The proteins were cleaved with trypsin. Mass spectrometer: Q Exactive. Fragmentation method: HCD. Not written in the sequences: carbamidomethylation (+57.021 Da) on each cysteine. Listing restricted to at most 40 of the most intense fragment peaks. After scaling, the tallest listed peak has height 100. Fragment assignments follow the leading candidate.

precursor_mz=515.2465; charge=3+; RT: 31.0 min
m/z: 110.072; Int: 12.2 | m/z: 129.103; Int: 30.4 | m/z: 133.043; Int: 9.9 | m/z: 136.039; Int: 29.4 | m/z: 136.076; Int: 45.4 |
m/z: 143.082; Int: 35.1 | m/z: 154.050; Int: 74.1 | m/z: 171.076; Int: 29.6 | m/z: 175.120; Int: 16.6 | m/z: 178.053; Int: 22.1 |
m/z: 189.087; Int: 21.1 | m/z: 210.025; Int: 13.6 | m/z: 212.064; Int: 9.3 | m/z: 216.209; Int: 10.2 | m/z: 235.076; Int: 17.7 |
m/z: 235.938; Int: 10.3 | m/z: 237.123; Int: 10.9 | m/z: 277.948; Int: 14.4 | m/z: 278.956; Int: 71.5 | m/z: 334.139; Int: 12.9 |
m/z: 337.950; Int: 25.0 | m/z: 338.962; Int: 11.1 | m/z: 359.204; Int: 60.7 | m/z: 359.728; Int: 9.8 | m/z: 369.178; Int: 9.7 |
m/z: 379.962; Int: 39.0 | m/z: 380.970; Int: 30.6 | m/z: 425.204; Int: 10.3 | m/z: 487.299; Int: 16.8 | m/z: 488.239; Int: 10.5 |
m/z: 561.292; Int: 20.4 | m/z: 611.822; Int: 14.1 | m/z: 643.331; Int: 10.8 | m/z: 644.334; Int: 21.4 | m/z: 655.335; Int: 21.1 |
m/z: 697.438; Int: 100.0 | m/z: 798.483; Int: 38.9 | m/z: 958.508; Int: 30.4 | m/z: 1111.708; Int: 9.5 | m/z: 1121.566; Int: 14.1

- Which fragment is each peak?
  175.120 = y1; 359.204 = y3; 487.299 = y4; 697.438 = y6; 798.483 = y7; 958.508 = y8; 1121.566 = y9; 561.292 = y9 2+; 611.822 = y10 2+; 655.335 = y11 2+; 235.076 = b2; 171.076 = b2-CH4SO; 133.043 = imm. C(cam); 136.076 = imm. Y

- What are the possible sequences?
  SM(+15.99)STYCTPLKPSR (0.99)